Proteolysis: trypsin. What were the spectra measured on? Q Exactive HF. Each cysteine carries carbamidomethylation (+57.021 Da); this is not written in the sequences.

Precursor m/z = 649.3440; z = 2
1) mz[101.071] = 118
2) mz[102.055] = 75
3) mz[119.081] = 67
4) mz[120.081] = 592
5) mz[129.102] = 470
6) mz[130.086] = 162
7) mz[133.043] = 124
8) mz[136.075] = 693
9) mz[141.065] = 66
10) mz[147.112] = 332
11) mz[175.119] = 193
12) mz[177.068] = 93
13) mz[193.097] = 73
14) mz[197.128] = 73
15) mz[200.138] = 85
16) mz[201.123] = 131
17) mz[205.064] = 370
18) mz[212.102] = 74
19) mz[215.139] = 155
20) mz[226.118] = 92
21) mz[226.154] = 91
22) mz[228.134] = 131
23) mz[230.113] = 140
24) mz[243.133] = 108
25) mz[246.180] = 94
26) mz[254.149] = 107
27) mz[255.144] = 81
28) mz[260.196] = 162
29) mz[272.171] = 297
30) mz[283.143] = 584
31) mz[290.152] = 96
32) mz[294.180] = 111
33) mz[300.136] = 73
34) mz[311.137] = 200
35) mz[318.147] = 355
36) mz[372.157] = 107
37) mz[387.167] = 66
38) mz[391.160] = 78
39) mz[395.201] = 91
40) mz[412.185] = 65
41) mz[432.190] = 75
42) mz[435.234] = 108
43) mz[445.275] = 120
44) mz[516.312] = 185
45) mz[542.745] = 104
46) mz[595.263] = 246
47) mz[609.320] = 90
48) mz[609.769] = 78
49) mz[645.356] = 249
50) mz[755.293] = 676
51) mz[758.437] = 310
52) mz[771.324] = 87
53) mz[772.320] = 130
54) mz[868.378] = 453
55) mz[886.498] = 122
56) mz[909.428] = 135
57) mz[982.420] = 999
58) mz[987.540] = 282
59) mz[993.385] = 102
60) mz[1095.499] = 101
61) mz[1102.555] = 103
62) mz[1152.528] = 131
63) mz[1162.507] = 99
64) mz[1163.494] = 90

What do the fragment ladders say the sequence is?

In neutral form, the 2+ precursor at m/z 649.3440 has a mass of 1296.673 Da.

y ions, from the C-terminus, starting at water plus a proton (19.018):
y1 147.112: +128.094 = K
y2 246.180: +99.068 = V
y4 445.275: +199.095 = a gap, perhaps A + Q
y5 516.312: +71.037 = A
y6 645.356: +129.044 = E
y7 758.437: +113.081 = L/I
y8 886.498: +128.061 = Q
y9 987.540: +101.042 = T
Last y -> MH+ (whole peptide): 310.14 = a gap, perhaps F + Y

b series, N-terminal end first, starting from the mass of a proton (1.007):
b2 311.137: +310.130 = a gap, perhaps F + Y
b3 412.185: +101.048 = T

That gives [gap 310.130]TQLEA[gap 199.095]VK; these steps do not settle the rest. Mass does not tell L from I, so L stands for either.

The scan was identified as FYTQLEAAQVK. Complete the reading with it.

Gap 310.130 -> FY (310.132)
Gap 199.095 -> AQ (199.096)
Calculated mass 1296.671 Da; observed 1296.673 Da.

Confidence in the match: almost certain
Peak labels: Y immonium at 136.075 | F immonium at 120.081 | a2 at 283.143 | y1-H2O at 129.102 | y1 at 147.112 | y7 at 758.437 | y9 at 987.540 | y6 at 645.356 | b2 at 311.137 | y5 at 516.312 | y1-NH3 at 130.086 | y8 at 886.498 | y4 at 445.275 | Q immonium at 101.071 | y8-NH3++ at 435.234 | y2 at 246.180 | E immonium at 102.055 | b3 at 412.185